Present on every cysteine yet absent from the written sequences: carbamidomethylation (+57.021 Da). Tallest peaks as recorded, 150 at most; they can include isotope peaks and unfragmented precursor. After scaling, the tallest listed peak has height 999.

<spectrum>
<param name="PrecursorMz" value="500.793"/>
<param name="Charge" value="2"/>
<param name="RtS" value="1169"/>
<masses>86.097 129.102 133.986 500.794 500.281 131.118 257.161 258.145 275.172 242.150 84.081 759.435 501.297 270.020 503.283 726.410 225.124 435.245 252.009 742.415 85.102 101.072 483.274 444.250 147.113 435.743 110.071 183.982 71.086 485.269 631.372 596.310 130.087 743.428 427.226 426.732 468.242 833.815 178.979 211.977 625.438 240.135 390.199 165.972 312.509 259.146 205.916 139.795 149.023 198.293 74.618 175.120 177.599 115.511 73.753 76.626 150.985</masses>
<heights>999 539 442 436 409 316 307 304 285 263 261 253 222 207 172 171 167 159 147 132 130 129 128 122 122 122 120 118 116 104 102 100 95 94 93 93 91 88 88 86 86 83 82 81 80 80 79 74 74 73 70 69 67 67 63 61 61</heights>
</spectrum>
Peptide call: LQQKLDQK
Assignment confidence: 0.99
Modifications: none
Elemental formula: C43H77N13O14
Intensity explained: 59%
Backbone bonds with an ion: 7 of 7
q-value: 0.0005
Source protein: 50S ribosomal protein 5, chloroplastic (LOC107815096, A0A1S4C5E1)
Location: 96-103
Stretches of unproven order: none
Interpreted peaks: 84.08 = Imm-K-NH3; 86.10 = Imm-L/I; 101.07 = Imm-Q; 129.10 = y1-H2O; 130.09 = y1-NH3; 147.11 = y1; 225.12 = b2-NH3; 242.15 = b2; 257.16 = y2-H2O; 258.15 = y2-NH3; 259.15 = y2-NH3 isotope; 275.17 = y2; 390.20 = y3; 435.25 = y7-H2O²⁺; 435.74 = y7-H2O²⁺ isotope; 444.25 = y7²⁺; 485.27 = y4-H2O; 500.79 = precursor²⁺; 501.30 = precursor²⁺ isotope; 503.28 = y4; 631.37 = y5; 726.41 = b6; 742.42 = y6-NH3; 759.44 = y6

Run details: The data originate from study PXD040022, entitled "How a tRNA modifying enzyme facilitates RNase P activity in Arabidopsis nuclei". The material is from Nicotiana benthamiana. Sample conditions: material: leaves; extract: immunoprecipitation. Proteolysis: trypsin. Acquired on Q Exactive.